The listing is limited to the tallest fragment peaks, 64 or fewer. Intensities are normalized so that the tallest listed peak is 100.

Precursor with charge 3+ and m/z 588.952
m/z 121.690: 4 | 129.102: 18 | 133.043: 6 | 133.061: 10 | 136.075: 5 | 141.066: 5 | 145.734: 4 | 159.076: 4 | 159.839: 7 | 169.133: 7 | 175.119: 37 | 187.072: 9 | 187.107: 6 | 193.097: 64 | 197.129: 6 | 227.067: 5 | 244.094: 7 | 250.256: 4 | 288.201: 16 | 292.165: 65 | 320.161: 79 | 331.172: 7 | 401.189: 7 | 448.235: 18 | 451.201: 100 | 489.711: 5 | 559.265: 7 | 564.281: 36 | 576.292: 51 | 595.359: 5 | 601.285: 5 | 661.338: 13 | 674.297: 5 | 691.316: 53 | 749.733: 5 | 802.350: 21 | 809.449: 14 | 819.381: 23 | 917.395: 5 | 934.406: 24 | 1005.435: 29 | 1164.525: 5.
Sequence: [+57.0215]-YVMLPVADQDQC[+57.0215]IR
Estimated probability: 75%
Competing matches: none found
Measured neutral mass: 1763.834 Da
Peak labels:
  133.043 imm C(cam)
  136.075 imm Y
  159.076 int AD-CO
  169.133 int PV-CO
  175.119 y1
  187.072 int AD
  193.097 a1
  197.129 int PV
  244.094 int DQ
  288.201 y2
  292.165 a2
  320.161 b2
  401.189 y6-H2O^2
  448.235 y3
  451.201 b3
  559.265 y4-NH3
  564.281 b4
  576.292 y4
  601.285 y10^2
  661.338 b5
  674.297 y5-NH3
  691.316 y5
  802.350 y6-NH3
  819.381 y6
  934.406 y7
  1005.435 y8

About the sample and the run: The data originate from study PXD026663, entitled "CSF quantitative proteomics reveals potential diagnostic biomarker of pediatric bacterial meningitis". The material is from Homo sapiens. CSF 50 ul, RapigestSF denaturation, DTT reduction, IAM alkylation, overnight trypsin digestion, desalting; nanoLC (EASY-nLC 1000) Q Exactive Plus, 120 min gradient, DDA HCD. Sample details: material: cerebrospinal fluid. Digestion of the proteins employed trypsin. Multiply charged fragments may be listed at their singly charged m/z, since the data were charge-deconvoluted.